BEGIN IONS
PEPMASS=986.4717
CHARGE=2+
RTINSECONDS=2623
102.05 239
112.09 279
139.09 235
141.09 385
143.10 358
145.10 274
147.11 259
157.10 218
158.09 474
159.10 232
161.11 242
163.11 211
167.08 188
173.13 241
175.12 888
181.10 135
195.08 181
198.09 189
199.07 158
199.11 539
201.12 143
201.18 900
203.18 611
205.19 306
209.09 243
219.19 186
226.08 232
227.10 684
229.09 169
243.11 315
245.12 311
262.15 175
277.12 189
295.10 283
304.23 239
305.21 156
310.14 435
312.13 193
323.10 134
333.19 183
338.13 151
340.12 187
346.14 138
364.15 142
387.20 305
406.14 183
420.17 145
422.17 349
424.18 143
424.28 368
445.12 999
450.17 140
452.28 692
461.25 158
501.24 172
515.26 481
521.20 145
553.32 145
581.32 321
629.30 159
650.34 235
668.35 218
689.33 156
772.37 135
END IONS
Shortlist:
1. [+304.2054]-FESLEPEM[+15.9949]NNQASR (confidence 99%)
Elemental formula: C75[13C]7H130N23[15N]O30S | Error: -1.1 ppm | Explained intensity: 28% | Bond coverage: 8 of 13 | Precursor neutral mass: 1970.929 Da | Order not fixed by the main ion series: L4-M8
Annotation: {"175.12": "y1", "452.28": "b1", "158.09": "y1-NH3", "424.28": "a1", "581.32": "b2", "245.12": "y2-NH3", "112.09": "imm(R-NH3)", "102.05": "imm(E)", "650.34": "b3-H2O", "668.35": "b3", "333.19": "y3", "262.15": "y2", "461.25": "y4", "305.21": "whole tag", "689.33": "y6", "553.32": "a2", "772.37": "y7-CH4SO"}

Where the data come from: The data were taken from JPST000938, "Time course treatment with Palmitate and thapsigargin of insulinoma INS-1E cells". The analysed material came from Rattus rattus. Experimental condition: material: INS-1E insulinoma cells; strain: INS-1E. Protease: trypsin. Spectra were recorded on LTQ Orbitrap Velos using HCD fragmentation.